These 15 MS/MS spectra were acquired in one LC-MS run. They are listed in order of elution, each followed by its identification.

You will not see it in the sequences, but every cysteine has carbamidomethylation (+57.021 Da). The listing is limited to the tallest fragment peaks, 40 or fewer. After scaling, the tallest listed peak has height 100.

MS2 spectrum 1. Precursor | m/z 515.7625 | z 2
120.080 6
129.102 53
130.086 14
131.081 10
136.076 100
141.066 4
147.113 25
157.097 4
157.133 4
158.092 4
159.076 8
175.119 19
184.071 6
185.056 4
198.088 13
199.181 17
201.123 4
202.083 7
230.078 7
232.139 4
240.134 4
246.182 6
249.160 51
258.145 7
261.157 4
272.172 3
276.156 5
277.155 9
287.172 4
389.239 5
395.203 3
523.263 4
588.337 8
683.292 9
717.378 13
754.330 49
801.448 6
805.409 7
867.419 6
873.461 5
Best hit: NDGQNLIEK
Certainty: fairly confident, 90%
Labelled peaks: y1+ = 147.11, y2+ = 276.16, y3+ = 389.24, y7+ = 801.45, b2+ = 230.08, y1-H2O+ = 129.10, y1-NH3+ = 130.09, y2-H2O+ = 258.15, a2+ = 202.08

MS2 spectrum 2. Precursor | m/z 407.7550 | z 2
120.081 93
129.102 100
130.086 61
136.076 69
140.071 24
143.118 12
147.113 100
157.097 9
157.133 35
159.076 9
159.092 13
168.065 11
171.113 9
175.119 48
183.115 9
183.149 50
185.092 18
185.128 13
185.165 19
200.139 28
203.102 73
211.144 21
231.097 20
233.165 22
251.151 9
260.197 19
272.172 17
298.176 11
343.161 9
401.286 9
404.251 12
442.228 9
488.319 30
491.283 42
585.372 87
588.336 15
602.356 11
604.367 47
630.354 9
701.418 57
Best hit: IPLSSGIK
Certainty: confident, 99%
Labelled peaks: y1+ = 147.11, y2+ = 260.20, y4+ = 404.25, y5+ = 491.28, y6+ = 604.37, y7+ = 701.42, b2+ = 211.14, y1-H2O+ = 129.10, y1-NH3+ = 130.09, a2+ = 183.15, internal PLS = 298.18, internal PLSSG = 442.23

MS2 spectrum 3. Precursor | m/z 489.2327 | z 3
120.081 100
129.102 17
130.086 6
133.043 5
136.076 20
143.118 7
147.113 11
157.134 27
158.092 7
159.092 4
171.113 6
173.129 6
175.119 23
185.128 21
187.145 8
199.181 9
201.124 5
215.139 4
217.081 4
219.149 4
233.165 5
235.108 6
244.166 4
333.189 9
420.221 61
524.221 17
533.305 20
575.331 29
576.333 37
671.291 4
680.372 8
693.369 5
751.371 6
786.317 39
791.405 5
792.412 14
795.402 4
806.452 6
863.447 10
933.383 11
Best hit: RHDDFDFISGTR
Certainty: confident, 99%
Labelled peaks: y1+ = 175.12, y3+ = 333.19, y4+ = 420.22, y5+ = 533.31, y6+ = 680.37, y7+ = 795.40, b4+ = 524.22, b5+ = 671.29, b6+ = 786.32, b7+ = 933.38, y1-NH3+ = 158.09, internal IS-CO = 173.13, internal IS = 201.12, immonium F = 120.08

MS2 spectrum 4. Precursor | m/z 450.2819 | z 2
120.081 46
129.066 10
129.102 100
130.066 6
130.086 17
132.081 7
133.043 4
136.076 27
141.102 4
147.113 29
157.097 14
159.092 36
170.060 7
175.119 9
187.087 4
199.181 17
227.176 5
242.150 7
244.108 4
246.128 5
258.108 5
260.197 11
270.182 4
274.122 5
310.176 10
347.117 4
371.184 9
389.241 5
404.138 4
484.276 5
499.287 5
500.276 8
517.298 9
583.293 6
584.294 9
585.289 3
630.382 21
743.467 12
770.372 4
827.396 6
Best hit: GVILQELK
Certainty: confident, 99%
Labelled peaks: y1+ = 147.11, y2+ = 260.20, y3+ = 389.24, y4+ = 517.30, y5+ = 630.38, y6+ = 743.47, b2+ = 157.10, b3+ = 270.18, y1-NH3+ = 130.09, y4-H2O+ = 499.29, y4-NH3+ = 500.28, a2+ = 129.10, internal IL-CO = 199.18, internal IL = 227.18, internal LQ = 242.15, internal QE = 258.11, internal ILQE = 484.28

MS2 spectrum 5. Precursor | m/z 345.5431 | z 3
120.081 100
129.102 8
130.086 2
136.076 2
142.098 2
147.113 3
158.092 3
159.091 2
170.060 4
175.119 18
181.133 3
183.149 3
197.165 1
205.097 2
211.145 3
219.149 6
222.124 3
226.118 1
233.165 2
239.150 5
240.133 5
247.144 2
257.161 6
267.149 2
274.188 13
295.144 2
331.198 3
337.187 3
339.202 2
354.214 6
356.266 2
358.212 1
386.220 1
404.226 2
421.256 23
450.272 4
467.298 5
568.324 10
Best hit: KQPLFFVR
Certainty: confident, 99%
Labelled peaks: y1+ = 175.12, y2+ = 274.19, y3+ = 421.26, y4+ = 568.32, b2+ = 257.16, b3+ = 354.21, b4+ = 467.30, y1-NH3+ = 158.09, y3-NH3+ = 404.23, b2-H2O+ = 239.15, b2-NH3+ = 240.13, b2-H2O++ = 120.08, b3-NH3+ = 337.19, b4-NH3+ = 450.27, internal PL-CO = 183.15, internal PL = 211.15, internal FV-CO = 219.15, internal QP = 226.12, internal FV = 247.14, internal FF-CO = 267.15, internal FF = 295.14, internal QPL = 339.20, internal PLF = 358.21

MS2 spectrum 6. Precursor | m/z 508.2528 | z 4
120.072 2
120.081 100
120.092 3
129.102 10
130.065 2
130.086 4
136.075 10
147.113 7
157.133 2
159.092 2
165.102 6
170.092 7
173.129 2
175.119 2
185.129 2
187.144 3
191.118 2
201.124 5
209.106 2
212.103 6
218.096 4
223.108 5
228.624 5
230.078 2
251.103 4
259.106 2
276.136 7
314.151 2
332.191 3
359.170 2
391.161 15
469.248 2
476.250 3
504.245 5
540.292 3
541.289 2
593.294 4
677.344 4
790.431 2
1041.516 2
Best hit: FQDLPNFQSYLHAHGQK
Certainty: confident, 99%
Labelled peaks: y1+ = 147.11, y3+ = 332.19, y4+ = 469.25, y5+ = 540.29, y6+ = 677.34, y7+ = 790.43, b2+ = 276.14, b3+ = 391.16, b4+ = 504.25, y1-H2O+ = 129.10, y1-NH3+ = 130.09, b2-NH3+ = 259.11, a4+ = 476.25, internal PN = 212.10, internal SY-CO = 223.11, internal SY = 251.10, internal PNF = 359.17, immonium F = 120.08, immonium Y = 136.08

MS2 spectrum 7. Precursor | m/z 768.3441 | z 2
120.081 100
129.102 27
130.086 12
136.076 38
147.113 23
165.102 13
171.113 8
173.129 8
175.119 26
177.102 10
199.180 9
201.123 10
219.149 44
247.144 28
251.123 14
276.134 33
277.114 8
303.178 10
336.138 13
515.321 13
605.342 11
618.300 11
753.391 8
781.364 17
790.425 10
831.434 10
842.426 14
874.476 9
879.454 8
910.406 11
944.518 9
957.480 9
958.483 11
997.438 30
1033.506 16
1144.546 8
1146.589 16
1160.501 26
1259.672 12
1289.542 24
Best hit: VFEYSEYWEGAR
Certainty: confident, 99%
Labelled peaks: y1+ = 175.12, y3+ = 303.18, y5+ = 618.30, y6+ = 781.36, y7+ = 910.41, y8+ = 997.44, y9+ = 1160.50, y10+ = 1289.54, b2+ = 247.14, a2+ = 219.15, immonium F = 120.08, immonium Y = 136.08

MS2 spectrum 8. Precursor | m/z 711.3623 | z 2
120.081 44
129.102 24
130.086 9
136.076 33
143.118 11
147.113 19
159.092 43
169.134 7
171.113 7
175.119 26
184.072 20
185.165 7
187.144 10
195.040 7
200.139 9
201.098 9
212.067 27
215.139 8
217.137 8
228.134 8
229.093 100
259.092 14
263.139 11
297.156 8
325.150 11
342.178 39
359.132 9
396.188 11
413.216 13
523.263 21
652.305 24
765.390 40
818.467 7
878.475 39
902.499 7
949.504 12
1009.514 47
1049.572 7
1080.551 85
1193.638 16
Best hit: NNIAMLLEANYR
Certainty: confident, 99%
Labelled peaks: y1+ = 175.12, y4+ = 523.26, y5+ = 652.31, y6+ = 765.39, y7+ = 878.48, y8+ = 1009.51, y9+ = 1080.55, y10+ = 1193.64, b2+ = 229.09, b3+ = 342.18, b4+ = 413.22, b2-NH3+ = 212.07, b3-NH3+ = 325.15, b4-NH3+ = 396.19, a2+ = 201.10, internal NI-CO = 200.14, internal NI = 228.13, immonium Y = 136.08

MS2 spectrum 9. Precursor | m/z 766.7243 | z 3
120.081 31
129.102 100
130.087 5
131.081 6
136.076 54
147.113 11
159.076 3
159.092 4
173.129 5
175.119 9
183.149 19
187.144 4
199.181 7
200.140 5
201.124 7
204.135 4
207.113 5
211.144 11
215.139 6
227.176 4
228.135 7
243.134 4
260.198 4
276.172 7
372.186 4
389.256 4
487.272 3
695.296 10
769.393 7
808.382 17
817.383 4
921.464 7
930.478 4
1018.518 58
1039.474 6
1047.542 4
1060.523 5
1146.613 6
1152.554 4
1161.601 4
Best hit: FKLEENYDLKPILSNMGMR
Certainty: confident, 99%
Labelled peaks: y1+ = 175.12, y6+ = 695.30, y7+ = 808.38, y8+ = 921.46, y9+ = 1018.52, y10+ = 1146.61, y13++ = 769.39, b2+ = 276.17, b3+ = 389.26, b8+ = 1039.47, b9+ = 1152.55, b6-H2O++ = 372.19, internal LS-CO = 173.13, internal PI-CO = 183.15, internal IL-CO = 199.18, internal LS = 201.12, internal PI = 211.14, internal LE-CO = 215.14, internal IL = 227.18, internal LE = 243.13, immonium F = 120.08, immonium Y = 136.08

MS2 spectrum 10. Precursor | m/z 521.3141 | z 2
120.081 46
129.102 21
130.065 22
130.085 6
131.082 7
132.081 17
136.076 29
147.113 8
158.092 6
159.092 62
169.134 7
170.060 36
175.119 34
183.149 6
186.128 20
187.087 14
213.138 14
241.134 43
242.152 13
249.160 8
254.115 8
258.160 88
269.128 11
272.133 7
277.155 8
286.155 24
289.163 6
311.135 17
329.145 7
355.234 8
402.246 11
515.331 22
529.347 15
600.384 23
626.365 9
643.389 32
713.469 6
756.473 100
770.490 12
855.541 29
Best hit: WVLQLLNR
Certainty: confident, 99%
Labelled peaks: y1+ = 175.12, y2+ = 289.16, y3+ = 402.25, y4+ = 515.33, y5+ = 643.39, y6+ = 756.47, y7+ = 855.54, b2+ = 286.16, y1-NH3+ = 158.09, y2-NH3+ = 272.13, y5-NH3+ = 626.37, a2+ = 258.16, internal LQ = 242.15, internal LQL = 355.23, immonium W = 159.09

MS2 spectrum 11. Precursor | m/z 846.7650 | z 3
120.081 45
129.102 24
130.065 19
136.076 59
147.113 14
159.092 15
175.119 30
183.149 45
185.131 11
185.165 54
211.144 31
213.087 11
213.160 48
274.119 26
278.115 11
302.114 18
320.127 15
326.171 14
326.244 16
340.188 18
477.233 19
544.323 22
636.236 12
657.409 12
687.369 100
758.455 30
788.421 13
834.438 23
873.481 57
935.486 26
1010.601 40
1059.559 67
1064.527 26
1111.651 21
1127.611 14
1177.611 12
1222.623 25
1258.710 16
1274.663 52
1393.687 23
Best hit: VILAEFDYNAQPLETFPIDQSK
Certainty: confident, 99%
Labelled peaks: y1+ = 147.11, y4+ = 477.23, y6+ = 687.37, y7+ = 834.44, y8+ = 935.49, y9+ = 1064.53, y10+ = 1177.61, y11+ = 1274.66, b2+ = 213.16, b3+ = 326.24, b7+ = 788.42, y1-H2O+ = 129.10, a2+ = 185.17, internal PL-CO = 183.15, internal LA = 185.13, internal PL = 211.14, internal YN = 278.12, internal PID = 326.17, internal PLE = 340.19, immonium F = 120.08, immonium Y = 136.08
Likely co-fragmented peptide: TAM(ox)LFTPDLVLAQVR [z=2] - y1+ = 175.12, b3+ = 320.13, y9+ = 1010.60, y10+ = 1111.65, y11+ = 1258.71

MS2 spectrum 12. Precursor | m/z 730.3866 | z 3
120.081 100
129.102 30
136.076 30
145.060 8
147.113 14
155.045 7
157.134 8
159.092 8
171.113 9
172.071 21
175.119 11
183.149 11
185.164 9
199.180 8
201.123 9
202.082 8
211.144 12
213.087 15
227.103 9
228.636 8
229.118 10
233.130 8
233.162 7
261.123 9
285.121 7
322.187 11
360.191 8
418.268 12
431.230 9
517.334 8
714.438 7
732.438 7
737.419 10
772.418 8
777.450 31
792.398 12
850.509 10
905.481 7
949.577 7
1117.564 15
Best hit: GNLGPETPLALDSFPYVALSK
Certainty: fairly confident, 90%
Labelled peaks: y1+ = 147.11, y4+ = 418.27, y5+ = 517.33, y7+ = 777.45, b2+ = 172.07, y1-H2O+ = 129.10, y4-NH3++ = 201.12, b2-NH3+ = 155.05, internal LG = 171.11, internal PL-CO = 183.15, internal PL = 211.14, internal PE = 227.10, internal LD = 229.12, internal PY-CO = 233.13, internal PY = 261.12, internal PYV = 360.19, internal PYVA = 431.23, immonium F = 120.08, immonium Y = 136.08

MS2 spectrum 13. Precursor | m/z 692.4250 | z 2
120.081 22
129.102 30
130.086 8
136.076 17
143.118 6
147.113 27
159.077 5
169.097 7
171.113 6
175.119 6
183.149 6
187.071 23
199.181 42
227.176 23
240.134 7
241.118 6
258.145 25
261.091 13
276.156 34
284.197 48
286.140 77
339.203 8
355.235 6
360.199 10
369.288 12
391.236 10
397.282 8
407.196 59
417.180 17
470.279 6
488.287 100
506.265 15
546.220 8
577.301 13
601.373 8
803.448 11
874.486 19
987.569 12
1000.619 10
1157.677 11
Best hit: ILGLLAAMLPPFK
Certainty: confident, 99%
Labelled peaks: y1+ = 147.11, y3+ = 391.24, y4+ = 488.29, y5+ = 601.37, y7+ = 803.45, y8+ = 874.49, y9+ = 987.57, y11+ = 1157.68, b2+ = 227.18, b3+ = 284.20, b4+ = 397.28, y1-H2O+ = 129.10, y1-NH3+ = 130.09, y4-H2O+ = 470.28, a2+ = 199.18, a4+ = 369.29, internal LG-CO = 143.12, internal LG = 171.11, internal GLLA = 355.24, immonium F = 120.08

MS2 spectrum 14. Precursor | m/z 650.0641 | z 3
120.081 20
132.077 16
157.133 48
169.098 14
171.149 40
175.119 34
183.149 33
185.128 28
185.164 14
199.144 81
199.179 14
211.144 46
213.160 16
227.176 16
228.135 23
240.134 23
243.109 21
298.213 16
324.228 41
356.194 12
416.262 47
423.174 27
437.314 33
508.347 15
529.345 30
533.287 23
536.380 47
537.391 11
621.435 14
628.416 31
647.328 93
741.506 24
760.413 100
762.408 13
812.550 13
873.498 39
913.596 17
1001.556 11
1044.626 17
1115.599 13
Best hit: LAPLLLVLNQLINMNLR
Certainty: confident, 99%
Labelled peaks: y1+ = 175.12, y4+ = 533.29, y5+ = 647.33, y6+ = 760.41, y7+ = 873.50, y8+ = 1001.56, y9+ = 1115.60, b2+ = 185.13, b5+ = 508.35, b6+ = 621.44, a2+ = 157.13, internal PLL = 324.23, internal LNQ = 356.19, internal PLLL = 437.31, internal PLLLV = 536.38

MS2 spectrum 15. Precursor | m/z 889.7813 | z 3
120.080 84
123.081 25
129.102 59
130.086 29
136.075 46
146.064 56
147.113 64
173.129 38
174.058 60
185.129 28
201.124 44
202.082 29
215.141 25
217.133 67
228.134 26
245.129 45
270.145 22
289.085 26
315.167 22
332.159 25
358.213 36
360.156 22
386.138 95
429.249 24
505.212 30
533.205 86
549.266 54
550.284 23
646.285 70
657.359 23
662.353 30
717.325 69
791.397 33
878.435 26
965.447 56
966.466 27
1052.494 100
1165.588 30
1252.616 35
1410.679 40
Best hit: (ac)-MDPFLALLNSLSASLSSSELCELK
Certainty: confident, 99%
Labelled peaks: y1+ = 147.11, y4+ = 549.27, y5+ = 662.35, y6+ = 791.40, y7+ = 878.44, y8+ = 965.45, y9+ = 1052.49, y10+ = 1165.59, y11+ = 1252.62, y13+ = 1410.68, b1+ = 174.06, b2+ = 289.09, b3+ = 386.14, b4+ = 533.21, b5+ = 646.29, b6+ = 717.33, y1-H2O+ = 129.10, y1-NH3+ = 130.09, a1+ = 146.06, a4+ = 505.21, internal SL-CO = 173.13, internal LA = 185.13, internal SL = 201.12, internal NS = 202.08, internal PF-CO = 217.13, internal LN = 228.13, internal PF = 245.13, internal LNS = 315.17, internal PFL = 358.21, internal DPF = 360.16, internal PFLA = 429.25, immonium F = 120.08

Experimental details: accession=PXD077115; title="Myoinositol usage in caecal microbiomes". Species: Gallus gallus. The study asks how gut bacteria of laying hens use myo-inositol, using anaerobic enrichment cultures from ileal and caecal digesta of three hens grown in minimal medium without myo-inositol, with unlabelled myo-inositol or with 13C-labelled myo-inositol. Cultures were sampled over a 36 h time course for metaproteomics with protein stable-isotope probing and 13C-NMR metabolomics. Culture cell pellets washed in PBS, lysed in SDS buffer, SDS-PAGE with in-gel trypsin digestion, C18 stage-tip cleanup; label-free LC-MS/MS on Orbitrap; protein-SIP analysis with Sipros4. Conditions of this sample: material: enrichment culture cell pellet from caecal digesta; treatment: 13C-labelled myo-inositol, 1 mM; dose: 1 mM; time: 8 hour incubation; medium: anaerobic minimal medium, 39 °C. The peptides result from digestion with trypsin. How were the spectra acquired? On Q Exactive HF, using HCD.